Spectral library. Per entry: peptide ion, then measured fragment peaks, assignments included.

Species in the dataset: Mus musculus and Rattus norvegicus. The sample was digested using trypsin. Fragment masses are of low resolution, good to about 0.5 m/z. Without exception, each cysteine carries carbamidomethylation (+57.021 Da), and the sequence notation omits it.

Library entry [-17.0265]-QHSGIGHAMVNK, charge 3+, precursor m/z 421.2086
209.98	9	?
221.09	24	a2
226.12	9	?
249.04	35	b2
327.61	21	?
336.37	36	b3
337.31	9	?
341.63	20	?
350.54	39	y6^2 or b7^2
360.21	10	y3
361.15	14	?
377.27	25	?
378.85	50	y7^2
386.28	33	b8^2
388.00	10	?
393.11	19	b4
451.92	11	b9^2
463.93	41	y9^2
478.33	15	?
484.28	10	?
485.01	11	?
485.66	14	?
489.19	9	?
491.37	30	y4
492.51	15	?
497.65	14	?
498.53	21	?
499.57	12	?
501.53	11	b10^2
503.44	10	?
506.28	11	b5
507.44	100	y10^2
508.87	13	?
544.60	12	?
545.35	18	y5-17 or b6-18
549.17	17	?
558.52	16	b11^2
562.32	43	y5
563.34	16	?
581.38	10	?
Conf.: 99%